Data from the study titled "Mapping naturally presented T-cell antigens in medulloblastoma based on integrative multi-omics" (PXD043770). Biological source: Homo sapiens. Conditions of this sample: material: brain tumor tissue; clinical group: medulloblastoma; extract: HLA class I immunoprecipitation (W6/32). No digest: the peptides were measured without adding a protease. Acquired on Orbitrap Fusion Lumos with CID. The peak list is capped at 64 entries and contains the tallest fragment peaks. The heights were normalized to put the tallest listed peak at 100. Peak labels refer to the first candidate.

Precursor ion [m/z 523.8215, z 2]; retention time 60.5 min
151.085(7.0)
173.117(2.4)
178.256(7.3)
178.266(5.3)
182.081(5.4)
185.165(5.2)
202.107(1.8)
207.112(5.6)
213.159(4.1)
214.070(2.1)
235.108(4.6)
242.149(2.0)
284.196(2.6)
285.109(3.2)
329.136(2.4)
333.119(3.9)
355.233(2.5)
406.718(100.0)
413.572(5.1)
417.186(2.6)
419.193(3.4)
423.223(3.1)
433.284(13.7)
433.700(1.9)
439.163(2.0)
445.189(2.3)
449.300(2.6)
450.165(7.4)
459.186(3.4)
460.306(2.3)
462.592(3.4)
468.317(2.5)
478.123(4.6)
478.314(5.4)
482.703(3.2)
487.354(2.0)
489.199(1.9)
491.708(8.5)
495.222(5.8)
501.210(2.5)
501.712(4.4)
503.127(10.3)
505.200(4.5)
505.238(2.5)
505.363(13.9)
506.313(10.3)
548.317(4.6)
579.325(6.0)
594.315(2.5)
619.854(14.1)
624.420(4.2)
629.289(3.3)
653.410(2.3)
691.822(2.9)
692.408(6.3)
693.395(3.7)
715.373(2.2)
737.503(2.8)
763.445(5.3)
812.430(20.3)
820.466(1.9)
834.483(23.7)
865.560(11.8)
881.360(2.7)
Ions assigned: [(182.081, "y1"), (185.165, "a2"), (213.159, "b2"), (284.196, "b3"), (355.233, "b4"), (423.223, "y3"), (433.284, "b8++"), (468.317, "b5"), (579.325, "y4"), (624.420, "b6"), (692.408, "y5"), (737.503, "b7"), (763.445, "y6"), (834.483, "y7"), (865.560, "b8")]
Call: VLAALRLQY
Match confidence: confident
Next best: n/a
Modifications: none; Molecular formula: C49H83N13O12; Theoretical neutral mass: 1045.6284 Da; Intensity explained: 23%; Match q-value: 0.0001; From protein: Unconventional myosin-X (MYO10, Q9HD67); Protein's organism: Homo sapiens